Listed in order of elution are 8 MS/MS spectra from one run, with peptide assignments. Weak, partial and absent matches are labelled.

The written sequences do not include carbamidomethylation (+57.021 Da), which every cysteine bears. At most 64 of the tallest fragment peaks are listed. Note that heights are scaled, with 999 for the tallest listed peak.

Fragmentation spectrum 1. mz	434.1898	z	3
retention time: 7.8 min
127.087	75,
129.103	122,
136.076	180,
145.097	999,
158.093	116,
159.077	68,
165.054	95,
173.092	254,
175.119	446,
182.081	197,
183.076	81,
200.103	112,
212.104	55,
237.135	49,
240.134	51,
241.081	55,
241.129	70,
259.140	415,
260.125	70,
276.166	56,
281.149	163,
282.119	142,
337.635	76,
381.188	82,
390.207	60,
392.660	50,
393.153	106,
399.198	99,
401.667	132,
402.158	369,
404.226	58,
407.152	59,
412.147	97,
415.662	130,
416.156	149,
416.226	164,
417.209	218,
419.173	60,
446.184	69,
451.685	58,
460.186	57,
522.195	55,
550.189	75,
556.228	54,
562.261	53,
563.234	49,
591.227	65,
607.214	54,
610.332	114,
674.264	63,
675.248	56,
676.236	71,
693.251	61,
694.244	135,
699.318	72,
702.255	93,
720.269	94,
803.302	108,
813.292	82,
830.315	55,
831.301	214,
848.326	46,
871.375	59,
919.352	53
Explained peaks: {"Y immonium": 136.076, "a2": 145.097, "b2": 173.092, "y1": 182.081, "y2": 281.149, "int(HGS)": 282.119, "int(GSHV)": 381.188, "y10-17^2+": 556.228, "y5": 562.261, "y6": 699.318, "y8": 871.375}
ID: TAQEGDHGSHVY
Assignment confidence: highly likely

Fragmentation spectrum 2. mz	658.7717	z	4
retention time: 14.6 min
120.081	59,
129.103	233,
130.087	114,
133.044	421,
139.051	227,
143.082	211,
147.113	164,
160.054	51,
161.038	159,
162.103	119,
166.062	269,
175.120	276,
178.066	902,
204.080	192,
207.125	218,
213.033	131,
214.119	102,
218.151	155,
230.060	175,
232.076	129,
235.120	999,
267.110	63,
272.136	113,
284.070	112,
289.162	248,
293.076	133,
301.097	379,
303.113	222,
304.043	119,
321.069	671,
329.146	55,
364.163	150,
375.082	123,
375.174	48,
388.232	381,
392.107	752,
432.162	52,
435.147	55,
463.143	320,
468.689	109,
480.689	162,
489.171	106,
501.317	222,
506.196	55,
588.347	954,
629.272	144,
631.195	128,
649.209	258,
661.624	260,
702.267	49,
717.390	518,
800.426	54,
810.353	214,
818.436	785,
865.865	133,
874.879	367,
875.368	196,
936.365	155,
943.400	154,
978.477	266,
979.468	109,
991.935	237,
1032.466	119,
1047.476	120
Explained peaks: {"y1-18": 129.103, "y1-17": 130.087, "a1": 133.044, "y1": 147.113, "a2": 293.076, "b2": 321.069, "y10": 1032.466}
ID: CCSTGCGRTCLGDIEGGRGGDCPK isolated at M+2
Assignment confidence: about even

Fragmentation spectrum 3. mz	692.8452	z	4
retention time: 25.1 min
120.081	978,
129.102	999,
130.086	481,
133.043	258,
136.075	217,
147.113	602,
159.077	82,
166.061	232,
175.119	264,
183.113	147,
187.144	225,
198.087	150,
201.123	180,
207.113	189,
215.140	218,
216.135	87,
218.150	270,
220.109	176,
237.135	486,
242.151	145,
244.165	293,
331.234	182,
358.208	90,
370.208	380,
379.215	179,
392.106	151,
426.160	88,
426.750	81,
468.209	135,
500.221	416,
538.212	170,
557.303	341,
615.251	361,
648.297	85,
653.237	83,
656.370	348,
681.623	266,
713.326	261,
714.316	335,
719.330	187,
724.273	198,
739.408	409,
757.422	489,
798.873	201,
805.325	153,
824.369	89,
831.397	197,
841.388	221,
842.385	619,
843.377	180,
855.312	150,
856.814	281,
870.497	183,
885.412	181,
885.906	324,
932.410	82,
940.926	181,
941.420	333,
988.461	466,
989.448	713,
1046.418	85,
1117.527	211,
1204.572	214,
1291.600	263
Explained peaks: {"F immonium": 120.081, "b2": 159.077, "y1": 175.119, "int(VT-18)": 183.113, "int(TI-28)": 187.144, "int(VT)": 201.123, "int(TI)": 215.140, "int(SK)": 216.135, "int(IQ)": 242.151, "b4": 358.208, "b8-18^2+": 370.208, "b8^2+": 379.215, "b9-18^2+": 426.750, "y4": 500.221, "b6": 557.303, "y5": 615.251, "b7": 656.370, "y6": 714.316, "b8-18": 739.408, "b8": 757.422, "y14^2+": 798.873, "y7-18": 824.369, "y7": 842.385, "b9": 870.497, "y16^2+": 885.906, "y17-18^2+": 940.926, "y17-17^2+": 941.420, "y8": 989.448, "y9": 1117.527, "y10": 1204.572, "y11": 1291.600}
ID: TGKAAQVTIQSSGTFSSKFQVDNNN[-17.0265]R
Assignment confidence: less likely
Alternative assignments: TGKAAQVTIQSSGTFSSKFQVDN[-17.0265]NNR (less likely); TGKAAQVTIQSSGTFSSKFQVDNN[-17.0265]NR (less likely)
Positional isomers that this scan does not fully resolve.

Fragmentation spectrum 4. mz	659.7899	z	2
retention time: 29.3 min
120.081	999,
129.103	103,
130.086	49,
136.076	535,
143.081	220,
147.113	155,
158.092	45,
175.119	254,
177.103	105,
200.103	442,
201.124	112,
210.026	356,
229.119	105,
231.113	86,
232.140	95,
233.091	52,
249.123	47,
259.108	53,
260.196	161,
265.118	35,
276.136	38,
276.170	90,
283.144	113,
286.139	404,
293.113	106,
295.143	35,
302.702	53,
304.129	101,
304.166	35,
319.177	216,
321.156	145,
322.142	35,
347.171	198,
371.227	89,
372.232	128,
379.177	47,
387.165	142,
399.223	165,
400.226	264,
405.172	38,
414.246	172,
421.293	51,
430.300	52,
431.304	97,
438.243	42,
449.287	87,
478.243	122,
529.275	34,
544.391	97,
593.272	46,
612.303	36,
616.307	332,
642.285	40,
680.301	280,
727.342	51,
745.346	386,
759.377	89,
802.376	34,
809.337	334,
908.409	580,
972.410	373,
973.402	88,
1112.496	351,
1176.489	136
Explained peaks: {"F immonium": 120.081, "Y immonium": 136.076, "b1": 143.081, "y1-17": 158.092, "y1": 175.119, "b2": 200.103, "y2": 232.140, "int(YE-28)": 265.118, "int(YE)": 293.113, "a3": 319.177, "b3": 347.171, "y3": 379.177, "y7^2+": 405.172, "y4-64": 414.246, "y4": 478.243, "y5-64": 529.275, "y5": 593.272, "y6-64": 616.307, "y6": 680.301, "y7-64": 745.346, "y7": 809.337, "y8-64": 908.409, "y8": 972.410, "y10-64": 1112.496, "y10": 1176.489}
ID: [+43.0058]-VGFYESDVM[+15.9949]GR
Assignment confidence: highly likely

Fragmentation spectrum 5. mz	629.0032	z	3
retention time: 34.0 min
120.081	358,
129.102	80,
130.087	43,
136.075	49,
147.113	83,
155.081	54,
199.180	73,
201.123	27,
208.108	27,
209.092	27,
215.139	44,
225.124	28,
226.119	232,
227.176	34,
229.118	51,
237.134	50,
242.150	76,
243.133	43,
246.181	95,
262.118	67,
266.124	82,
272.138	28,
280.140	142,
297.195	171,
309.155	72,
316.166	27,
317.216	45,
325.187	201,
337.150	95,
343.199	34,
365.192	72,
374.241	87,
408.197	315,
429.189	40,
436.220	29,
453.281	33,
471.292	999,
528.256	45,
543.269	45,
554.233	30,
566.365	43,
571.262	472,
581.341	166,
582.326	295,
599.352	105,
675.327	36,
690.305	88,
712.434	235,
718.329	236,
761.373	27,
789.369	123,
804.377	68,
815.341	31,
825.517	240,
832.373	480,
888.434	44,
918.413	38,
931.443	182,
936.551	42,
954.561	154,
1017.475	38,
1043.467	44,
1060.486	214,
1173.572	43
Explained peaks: {"F immonium": 120.081, "y1-18": 129.102, "y1-17": 130.087, "Y immonium": 136.075, "y1": 147.113, "int(PG)": 155.081, "int(LI-28)": 199.180, "int(VE-28)": 201.123, "int(EL-28)": 215.139, "int(EL-18)": 225.124, "int(QP)": 226.119, "int(LI)": 227.176, "int(VE)": 229.118, "int(IQ)": 242.150, "int(EL)": 243.133, "y2": 246.181, "int(FN)": 262.118, "int(HQ)": 266.124, "b2": 280.140, "y3": 317.216, "int(PGAV)": 325.187, "y4": 374.241, "b3": 408.197, "int(HQY)": 429.189, "y5": 471.292, "a4": 543.269, "b4-17": 554.233, "b4": 571.262, "y6-17": 582.326, "y6": 599.352, "y7": 712.434, "b5": 718.329, "a6": 804.377, "b6-17": 815.341, "y8": 825.517, "b6": 832.373, "b7": 931.443, "y9-18": 936.551, "y9": 954.561, "b8-17": 1043.467, "b8": 1060.486, "b9": 1173.572}
ID: [+43.0058]-VHQYFNVELIQPGAVK
Assignment confidence: highly likely

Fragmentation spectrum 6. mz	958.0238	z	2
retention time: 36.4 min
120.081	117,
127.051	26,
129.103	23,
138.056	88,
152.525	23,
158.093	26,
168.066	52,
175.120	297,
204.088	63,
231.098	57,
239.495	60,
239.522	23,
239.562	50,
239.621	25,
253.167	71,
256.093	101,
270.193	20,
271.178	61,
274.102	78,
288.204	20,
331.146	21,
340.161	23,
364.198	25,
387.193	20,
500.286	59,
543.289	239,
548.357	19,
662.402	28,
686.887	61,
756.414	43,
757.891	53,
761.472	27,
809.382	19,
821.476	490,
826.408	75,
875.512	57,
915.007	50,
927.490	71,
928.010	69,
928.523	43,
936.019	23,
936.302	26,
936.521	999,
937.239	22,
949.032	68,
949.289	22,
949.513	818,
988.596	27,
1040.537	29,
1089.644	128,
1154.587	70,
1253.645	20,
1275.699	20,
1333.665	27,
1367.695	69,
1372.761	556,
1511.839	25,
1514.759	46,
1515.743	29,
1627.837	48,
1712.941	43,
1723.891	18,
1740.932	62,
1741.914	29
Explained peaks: {"F immonium": 120.081, "y1-17": 158.093, "y1": 175.120, "int(ET)": 231.098, "b2-18": 256.093, "y2-18": 270.193, "y2-17": 271.178, "b2": 274.102, "y2": 288.204, "b3": 387.193, "b4": 543.289, "y4": 548.357, "y5": 662.402, "y12^2+": 686.887, "y13-17^2+": 756.414, "b13^2+": 757.891, "y6": 761.472, "b7-17": 809.382, "y14^2+": 821.476, "b7": 826.408, "y7": 875.512, "parent-18^2+": 949.032, "parent-17^2+": 949.513, "y8": 988.596, "b9": 1040.537, "y9": 1089.644, "b10": 1154.587, "b11": 1253.645, "y11": 1275.699, "b12": 1367.695, "y12": 1372.761, "y13-17": 1511.839, "b13": 1514.759, "b14": 1627.837, "a15": 1712.941, "b15-17": 1723.891, "b15": 1740.932}
ID: [+43.0058]-TELRPGETLNVNFLLR
Assignment confidence: highly likely

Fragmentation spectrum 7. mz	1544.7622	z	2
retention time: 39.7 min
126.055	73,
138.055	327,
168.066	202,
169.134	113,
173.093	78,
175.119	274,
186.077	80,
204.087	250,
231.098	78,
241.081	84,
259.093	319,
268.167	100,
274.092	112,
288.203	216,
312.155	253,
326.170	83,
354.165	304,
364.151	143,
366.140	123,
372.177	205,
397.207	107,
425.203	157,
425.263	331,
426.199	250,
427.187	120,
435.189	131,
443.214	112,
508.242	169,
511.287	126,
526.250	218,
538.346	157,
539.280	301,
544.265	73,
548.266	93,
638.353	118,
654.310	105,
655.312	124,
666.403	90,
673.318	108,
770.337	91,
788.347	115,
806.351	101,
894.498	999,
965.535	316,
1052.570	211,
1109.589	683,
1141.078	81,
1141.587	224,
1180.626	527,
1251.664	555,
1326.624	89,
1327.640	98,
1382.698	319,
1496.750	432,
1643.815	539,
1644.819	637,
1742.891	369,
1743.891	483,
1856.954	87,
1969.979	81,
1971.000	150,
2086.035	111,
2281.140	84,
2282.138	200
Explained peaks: {"int(AT)": 173.093, "y1": 175.119, "a2": 231.098, "b2-18": 241.081, "b2": 259.093, "y2": 288.203, "int(DPV)": 312.155, "b3-18": 354.165, "int(TFD)": 364.151, "b3": 372.177, "b4-18": 425.203, "y3": 425.263, "int(PVDN)": 426.199, "int(ATFD)": 435.189, "b4": 443.214, "b5-18": 526.250, "y4": 538.346, "int(PVDNI)": 539.280, "b5": 544.265, "int(PVDNIV)": 638.353, "y5": 666.403, "b6-18": 673.318, "b7-18": 788.347, "b7": 806.351, "y7": 894.498, "y8": 965.535, "y9": 1052.570, "y10": 1109.589, "y21^2+": 1141.078, "y21^2+ isotope": 1141.587, "y11": 1180.626, "y12": 1251.664, "b12-18": 1326.624, "y13": 1382.698, "y14": 1496.750, "y15": 1643.815, "y15 isotope": 1644.819, "y16": 1742.891, "y16 isotope": 1743.891, "y21": 2281.140, "y21 isotope": 2282.138}
ID: EELATFDPVDNIVFNMAAGSAPMQLHLR isolated at M+2
Assignment confidence: almost certain

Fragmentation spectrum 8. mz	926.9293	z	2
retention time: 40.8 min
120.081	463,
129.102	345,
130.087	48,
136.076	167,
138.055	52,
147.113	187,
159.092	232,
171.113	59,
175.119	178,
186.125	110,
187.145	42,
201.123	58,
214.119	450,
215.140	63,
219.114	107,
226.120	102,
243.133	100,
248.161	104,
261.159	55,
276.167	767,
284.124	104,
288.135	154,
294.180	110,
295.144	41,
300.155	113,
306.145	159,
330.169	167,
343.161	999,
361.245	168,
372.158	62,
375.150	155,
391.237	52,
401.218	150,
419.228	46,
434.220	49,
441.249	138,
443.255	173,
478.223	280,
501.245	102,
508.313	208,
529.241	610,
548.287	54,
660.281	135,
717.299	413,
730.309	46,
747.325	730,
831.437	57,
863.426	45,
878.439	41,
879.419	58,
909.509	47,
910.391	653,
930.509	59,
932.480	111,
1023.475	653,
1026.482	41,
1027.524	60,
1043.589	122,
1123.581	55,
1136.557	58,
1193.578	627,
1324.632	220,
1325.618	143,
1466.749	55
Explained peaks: {"Y immonium": 136.076, "W immonium": 159.092, "int(GI)": 171.113, "y1": 175.119, "a2": 186.125, "b2": 214.119, "int(LE-28)": 215.140, "int(LE)": 243.133, "y2": 276.167, "b3": 343.161, "int(WMG)": 375.150, "y4": 478.223, "a4": 501.245, "b4": 529.241, "b5": 660.281, "b6": 717.299, "y7": 747.325, "y8": 910.391, "y9": 1023.475, "y10": 1136.557, "y11": 1193.578, "y12": 1324.632}
ID: [+43.0058]-GLEWMGIIYPGDSDTR
Assignment confidence: highly likely

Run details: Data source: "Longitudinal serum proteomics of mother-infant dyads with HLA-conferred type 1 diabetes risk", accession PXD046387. Taxonomy: Homo sapiens. Serum diluted in 8 M urea, reduced (DTT), alkylated (IAA), trypsin digested, SepPak desalted; 500 ng on EASY-nLC 1200 with 40 cm C18 column, Q Exactive HF, data-dependent top-15 HCD. Experimental condition: material: serum; clinical group: HLA-conferred type 1 diabetes risk. Peptides were generated by digestion with trypsin. Instrument used: Q Exactive HF. Fragmentation used: HCD.